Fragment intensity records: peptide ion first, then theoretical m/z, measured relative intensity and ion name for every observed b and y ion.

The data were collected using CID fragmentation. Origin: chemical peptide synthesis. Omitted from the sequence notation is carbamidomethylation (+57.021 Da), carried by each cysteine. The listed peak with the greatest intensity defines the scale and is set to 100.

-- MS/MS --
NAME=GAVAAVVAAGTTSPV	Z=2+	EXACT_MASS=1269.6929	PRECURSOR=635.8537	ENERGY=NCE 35
# | Peak m/z | Int. | assignment
1 | 215.139 | 19 | y2+
2 | 228.134 | 3 | b3+
3 | 299.171 | 5 | b4+
4 | 302.171 | 5 | y3+
5 | 370.208 | 21 | b5+
6 | 403.219 | 6 | y4+
7 | 469.277 | 57 | b6+
8 | 504.266 | 9 | y5+
9 | 561.288 | 51 | y6+
10 | 568.345 | 68 | b7+
11 | 639.382 | 1 | b8+
12 | 703.362 | 55 | y8+
13 | 710.420 | 44 | b9+
14 | 767.441 | 8 | b10+
15 | 802.430 | 100 | y9+
16 | 868.489 | 9 | b11+
17 | 901.499 | 32 | y10+
18 | 969.536 | 7 | b12+
19 | 972.536 | 7 | y11+
20 | 1043.573 | 10 | y12+
21 | 1056.568 | 19 | b13+
22 | 1142.642 | 1 | y13+
23 | 1153.621 | 2 | b14+

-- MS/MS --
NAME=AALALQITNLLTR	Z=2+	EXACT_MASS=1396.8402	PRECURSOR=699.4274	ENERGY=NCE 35
# | Peak m/z | Int. | assignment
1 | 256.166 | 11 | b3+
2 | 276.167 | 41 | y2+
3 | 327.203 | 22 | b4+
4 | 359.216 | 1 | y6++
5 | 389.251 | 29 | y3+
6 | 440.287 | 28 | b5+
7 | 479.788 | 1 | y8++
8 | 502.335 | 24 | y4+
9 | 536.330 | 3 | y9++
10 | 568.345 | 30 | b6+
11 | 571.848 | 3 | y10++
12 | 616.378 | 52 | y5+
13 | 628.390 | 12 | y11++
14 | 681.429 | 66 | b7+
15 | 717.425 | 100 | y6+
16 | 782.477 | 27 | b8+
17 | 830.509 | 63 | y7+
18 | 896.520 | 14 | b9+
19 | 958.568 | 80 | y8+
20 | 1009.604 | 32 | b10+
21 | 1071.652 | 31 | y9+
22 | 1122.688 | 50 | b11+
23 | 1142.689 | 11 | y10+
24 | 1223.736 | 14 | b12+
25 | 1255.773 | 1 | y11+

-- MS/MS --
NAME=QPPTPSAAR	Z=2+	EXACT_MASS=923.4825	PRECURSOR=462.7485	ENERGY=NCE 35
# | Peak m/z | Int. | assignment
1 | 175.119 | 4 | y1+
2 | 226.119 | 1 | b2+
3 | 246.156 | 8 | y2+
4 | 251.143 | 1 | y5++
5 | 301.666 | 2 | y6++
6 | 317.193 | 2 | y3+
7 | 323.171 | 1 | b3+
8 | 350.193 | 74 | y7++
9 | 398.719 | 3 | y8++
10 | 404.225 | 4 | y4+
11 | 501.278 | 100 | y5+
12 | 521.272 | 1 | b5+
13 | 602.326 | 3 | y6+
14 | 608.304 | 1 | b6+
15 | 679.341 | 1 | b7+
16 | 699.378 | 11 | y7+
17 | 750.378 | 1 | b8+
18 | 796.431 | 6 | y8+

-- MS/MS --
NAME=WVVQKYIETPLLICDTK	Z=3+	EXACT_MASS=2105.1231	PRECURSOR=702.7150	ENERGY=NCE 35
# | Peak m/z | Int. | assignment
1 | 248.160 | 11 | y2+
2 | 262.113 | 3 | y4++
3 | 286.155 | 10 | b2+
4 | 318.655 | 1 | y5++
5 | 363.187 | 4 | y3+
6 | 375.197 | 4 | y6++
7 | 385.223 | 13 | b3+
8 | 459.266 | 14 | b7++
9 | 480.265 | 95 | y8++
10 | 513.282 | 13 | b4+
11 | 523.218 | 34 | y4+
12 | 530.789 | 43 | y9++
13 | 574.311 | 42 | b9++
14 | 595.310 | 18 | y10++
15 | 636.302 | 55 | y5+
16 | 641.377 | 21 | b5+
17 | 651.852 | 5 | y11++
18 | 679.379 | 34 | b11++
19 | 733.384 | 7 | y12++
20 | 735.921 | 37 | b12++
21 | 749.386 | 40 | y6+
22 | 792.463 | 27 | b13++
23 | 797.431 | 18 | y13++
24 | 804.440 | 9 | b6+
25 | 862.470 | 16 | y7+
26 | 872.479 | 14 | b14++
27 | 910.995 | 100 | y15++
28 | 917.524 | 11 | b7+
29 | 929.992 | 3 | b15++
30 | 959.523 | 69 | y8+
31 | 960.529 | 41 | y16++
32 | 980.516 | 21 | b16++
33 | 1046.567 | 22 | b8+
34 | 1060.571 | 10 | y9+
35 | 1147.615 | 27 | b9+
36 | 1189.613 | 8 | y10+

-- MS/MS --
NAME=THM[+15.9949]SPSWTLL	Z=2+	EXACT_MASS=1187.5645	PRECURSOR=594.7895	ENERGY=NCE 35
# | Peak m/z | Int. | assignment
1 | 239.114 | 1 | b2+
2 | 245.186 | 16 | y2+
3 | 346.234 | 9 | y3+
4 | 386.149 | 2 | b3+
5 | 422.176 | 1 | b7++
6 | 472.700 | 27 | b8++
7 | 473.181 | 12 | b4+
8 | 529.242 | 100 | b9++
9 | 532.313 | 5 | y4+
10 | 544.266 | 2 | y9++
11 | 570.234 | 1 | b5+
12 | 619.345 | 1 | y5+
13 | 657.266 | 6 | b6+
14 | 716.398 | 7 | y6+
15 | 803.430 | 1 | y7+
16 | 843.345 | 33 | b7+
17 | 944.393 | 40 | b8+
18 | 950.465 | 1 | y8+
19 | 1057.477 | 9 | b9+
20 | 1087.524 | 1 | y9+

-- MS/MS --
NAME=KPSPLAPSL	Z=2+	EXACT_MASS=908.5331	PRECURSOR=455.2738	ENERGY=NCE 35
# | Peak m/z | Int. | assignment
1 | 132.102 | 1 | y1+
2 | 219.134 | 2 | y2+
3 | 226.155 | 4 | b2+
4 | 262.166 | 1 | b5++
5 | 297.684 | 1 | b6++
6 | 313.187 | 3 | b3+
7 | 316.187 | 78 | y3+
8 | 346.211 | 5 | b7++
9 | 387.224 | 7 | y4+
10 | 389.727 | 5 | b8++
11 | 410.240 | 1 | b4+
12 | 500.308 | 1 | y5+
13 | 523.324 | 8 | b5+
14 | 594.361 | 100 | b6+
15 | 597.361 | 4 | y6+
16 | 684.393 | 4 | y7+
17 | 691.414 | 1 | b7+
18 | 778.446 | 10 | b8+
19 | 781.445 | 1 | y8+

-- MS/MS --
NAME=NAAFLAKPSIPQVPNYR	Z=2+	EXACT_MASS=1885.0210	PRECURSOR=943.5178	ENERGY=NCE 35
# | Peak m/z | Int. | assignment
1 | 338.182 | 1 | y2+
2 | 404.193 | 3 | b4+
3 | 407.235 | 1 | b8++
4 | 452.225 | 1 | y3+
5 | 517.277 | 4 | b5+
6 | 537.291 | 1 | y9++
7 | 549.278 | 9 | y4+
8 | 585.817 | 1 | y10++
9 | 588.314 | 7 | b6+
10 | 648.346 | 2 | y5+
11 | 649.864 | 2 | y11++
12 | 669.382 | 1 | b13++
13 | 685.383 | 1 | y12++
14 | 716.409 | 2 | b7+
15 | 741.925 | 2 | y13++
16 | 776.405 | 1 | y6+
17 | 813.462 | 2 | b8+
18 | 815.459 | 2 | y14++
19 | 850.978 | 2 | y15++
20 | 856.462 | 1 | b16++
21 | 873.458 | 28 | y7+
22 | 886.496 | 1 | y16++
23 | 900.494 | 1 | b9+
24 | 986.542 | 1 | y8+
25 | 1013.578 | 10 | b10+
26 | 1073.574 | 2 | y9+
27 | 1110.631 | 1 | b11+
28 | 1170.627 | 100 | y10+
29 | 1238.689 | 1 | b12+
30 | 1298.722 | 13 | y11+
31 | 1337.758 | 6 | b13+
32 | 1369.759 | 10 | y12+
33 | 1482.843 | 4 | y13+
34 | 1711.917 | 1 | b16+

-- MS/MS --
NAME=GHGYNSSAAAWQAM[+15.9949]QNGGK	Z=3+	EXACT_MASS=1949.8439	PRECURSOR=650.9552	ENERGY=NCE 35
# | Peak m/z | Int. | assignment
1 | 195.088 | 2 | b2+
2 | 204.134 | 5 | y2+
3 | 252.109 | 3 | b3+
4 | 252.132 | 3 | y5++
5 | 261.156 | 17 | y3+
6 | 265.111 | 1 | b5++
7 | 352.143 | 15 | b7++
8 | 361.169 | 10 | y7++
9 | 375.199 | 24 | y4+
10 | 415.172 | 13 | b4+
11 | 423.180 | 16 | b9++
12 | 425.198 | 9 | y8++
13 | 458.699 | 26 | b10++
14 | 503.257 | 41 | y5+
15 | 518.237 | 46 | y9++
16 | 529.215 | 26 | b5+
17 | 551.739 | 66 | b11++
18 | 553.756 | 17 | y10++
19 | 589.275 | 53 | y11++
20 | 615.768 | 100 | b12++
21 | 624.793 | 24 | y12++
22 | 650.293 | 1 | y6+
23 | 703.279 | 24 | b7+
24 | 721.330 | 81 | y7+
25 | 724.804 | 21 | b14++
26 | 774.317 | 26 | b8+
27 | 788.833 | 51 | b15++
28 | 845.354 | 43 | b9+
29 | 845.855 | 43 | b16++
30 | 849.388 | 41 | y8+
31 | 850.378 | 28 | y16++
32 | 874.366 | 40 | b17++
33 | 902.876 | 39 | b18++
34 | 916.391 | 72 | b10+
35 | 947.418 | 4 | y18++
36 | 1035.468 | 24 | y9+
37 | 1102.470 | 12 | b11+
38 | 1106.505 | 6 | y10+
39 | 1177.542 | 2 | y11+
40 | 1230.529 | 6 | b12+

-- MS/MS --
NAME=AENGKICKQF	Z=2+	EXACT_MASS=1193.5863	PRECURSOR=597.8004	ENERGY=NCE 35
# | Peak m/z | Int. | assignment
1 | 201.087 | 8 | b2+
2 | 294.145 | 11 | y2+
3 | 307.169 | 1 | b6++
4 | 315.130 | 3 | b3+
5 | 348.181 | 1 | y5++
6 | 372.151 | 5 | b4+
7 | 387.184 | 1 | b7++
8 | 412.228 | 2 | y6++
9 | 422.240 | 10 | y3+
10 | 440.739 | 3 | y7++
11 | 451.232 | 5 | b8++
12 | 497.761 | 100 | y8++
13 | 500.246 | 9 | b5+
14 | 515.261 | 91 | b9++
15 | 562.282 | 9 | y9++
16 | 582.270 | 19 | y4+
17 | 613.330 | 21 | b6+
18 | 695.354 | 20 | y5+
19 | 773.361 | 15 | b7+
20 | 823.449 | 4 | y6+
21 | 880.471 | 11 | y7+
22 | 901.456 | 57 | b8+
23 | 994.514 | 12 | y8+
24 | 1029.515 | 1 | b9+

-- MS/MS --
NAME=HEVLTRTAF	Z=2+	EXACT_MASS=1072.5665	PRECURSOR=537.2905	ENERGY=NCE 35
# | Peak m/z | Int. | assignment
1 | 166.086 | 2 | y1+
2 | 237.123 | 1 | y2+
3 | 240.134 | 1 | b4++
4 | 267.109 | 45 | b2+
5 | 298.164 | 1 | y5++
6 | 338.171 | 1 | y3+
7 | 366.177 | 13 | b3+
8 | 368.709 | 5 | b6++
9 | 404.240 | 1 | y7++
10 | 419.233 | 8 | b7++
11 | 454.751 | 43 | b8++
12 | 468.761 | 1 | y8++
13 | 479.261 | 7 | b4+
14 | 494.272 | 5 | y4+
15 | 580.309 | 2 | b5+
16 | 595.320 | 16 | y5+
17 | 708.404 | 40 | y6+
18 | 736.410 | 2 | b6+
19 | 807.472 | 100 | y7+
20 | 837.458 | 1 | b7+
21 | 908.495 | 2 | b8+
22 | 936.515 | 33 | y8+

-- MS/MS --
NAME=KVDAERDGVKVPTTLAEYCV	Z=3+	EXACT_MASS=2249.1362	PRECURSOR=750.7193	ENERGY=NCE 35
# | Peak m/z | Int. | assignment
1 | 228.171 | 1 | b2+
2 | 272.142 | 1 | b5++
3 | 278.117 | 14 | y2+
4 | 343.198 | 4 | b3+
5 | 350.193 | 1 | b6++
6 | 407.706 | 4 | b7++
7 | 414.235 | 1 | b4+
8 | 436.217 | 2 | b8++
9 | 441.180 | 10 | y3+
10 | 543.277 | 2 | b5+
11 | 549.799 | 4 | b10++
12 | 570.223 | 4 | y4+
13 | 599.333 | 20 | b11++
14 | 641.260 | 8 | y5+
15 | 690.366 | 4 | y12++
16 | 698.383 | 10 | b13++
17 | 699.378 | 10 | b6+
18 | 718.876 | 20 | y13++
19 | 754.344 | 1 | y6+
20 | 776.390 | 3 | y14++
21 | 805.449 | 16 | b15++
22 | 814.405 | 4 | b7+
23 | 840.968 | 20 | b16++
24 | 854.440 | 3 | y15++
25 | 855.392 | 3 | y7+
26 | 871.427 | 3 | b8+
27 | 905.489 | 56 | b17++
28 | 918.962 | 3 | y16++
29 | 954.480 | 9 | y17++
30 | 956.439 | 5 | y8+
31 | 970.495 | 7 | b9+
32 | 987.021 | 100 | b18++
33 | 1011.994 | 10 | y18++
34 | 1053.492 | 8 | y9+
35 | 1061.528 | 24 | y19++
36 | 1067.036 | 20 | b19++
37 | 1098.590 | 1 | b10+
38 | 1152.561 | 1 | y10+
39 | 1197.659 | 2 | b11+
40 | 1280.656 | 1 | y11+
41 | 1379.724 | 1 | y12+
42 | 1395.759 | 1 | b13+
43 | 1436.745 | 1 | y13+
44 | 1707.873 | 1 | y15+

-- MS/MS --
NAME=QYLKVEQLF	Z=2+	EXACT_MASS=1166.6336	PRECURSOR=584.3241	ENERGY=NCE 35
# | Peak m/z | Int. | assignment
1 | 166.086 | 12 | y1+
2 | 267.158 | 1 | b4++
3 | 279.170 | 37 | y2+
4 | 292.129 | 11 | b2+
5 | 381.213 | 1 | b6++
6 | 382.221 | 1 | y6++
7 | 405.213 | 17 | b3+
8 | 407.229 | 27 | y3+
9 | 438.763 | 1 | y7++
10 | 445.243 | 11 | b7++
11 | 501.785 | 100 | b8++
12 | 520.295 | 1 | y8++
13 | 533.308 | 6 | b4+
14 | 536.271 | 14 | y4+
15 | 632.377 | 5 | b5+
16 | 635.340 | 25 | y5+
17 | 761.419 | 12 | b6+
18 | 763.435 | 38 | y6+
19 | 876.519 | 38 | y7+
20 | 889.478 | 26 | b7+
21 | 1002.562 | 17 | b8+
22 | 1039.582 | 1 | y8+

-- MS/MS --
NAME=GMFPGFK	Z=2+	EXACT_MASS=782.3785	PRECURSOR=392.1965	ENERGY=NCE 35
# | Peak m/z | Int. | assignment
1 | 147.113 | 1 | y1+
2 | 189.069 | 25 | b2+
3 | 224.631 | 1 | y4++
4 | 294.181 | 1 | y2+
5 | 298.166 | 12 | y5++
6 | 336.138 | 13 | b3+
7 | 351.203 | 1 | y3+
8 | 363.686 | 3 | y6++
9 | 433.190 | 1 | b4+
10 | 448.255 | 32 | y4+
11 | 490.212 | 1 | b5+
12 | 595.324 | 100 | y5+
13 | 637.280 | 1 | b6+
14 | 726.364 | 1 | y6+

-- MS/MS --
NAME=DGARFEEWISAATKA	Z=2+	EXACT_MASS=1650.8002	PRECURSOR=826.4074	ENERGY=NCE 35
# | Peak m/z | Int. | assignment
1 | 244.093 | 1 | b3+
2 | 319.198 | 3 | y3+
3 | 331.198 | 2 | y7++
4 | 390.235 | 2 | y4+
5 | 400.194 | 2 | b4+
6 | 403.177 | 1 | b7++
7 | 424.237 | 1 | y8++
8 | 461.272 | 1 | y5+
9 | 496.217 | 3 | b8++
10 | 547.262 | 1 | b5+
11 | 548.304 | 8 | y6+
12 | 553.280 | 4 | y10++
13 | 596.275 | 4 | b10++
14 | 661.388 | 4 | y7+
15 | 667.312 | 8 | b12++
16 | 676.305 | 6 | b6+
17 | 704.865 | 2 | y12++
18 | 717.836 | 5 | b13++
19 | 740.383 | 5 | y13++
20 | 768.894 | 100 | y14++
21 | 781.884 | 19 | b14++
22 | 805.348 | 13 | b7+
23 | 847.467 | 4 | y8+
24 | 976.510 | 2 | y9+
25 | 991.427 | 8 | b8+
26 | 1104.511 | 16 | b9+
27 | 1105.552 | 10 | y10+
28 | 1191.543 | 5 | b10+
29 | 1252.621 | 2 | y11+
30 | 1262.580 | 10 | b11+
31 | 1333.617 | 15 | b12+
32 | 1408.722 | 1 | y12+
33 | 1434.665 | 12 | b13+
34 | 1479.759 | 1 | y13+
35 | 1536.781 | 1 | y14+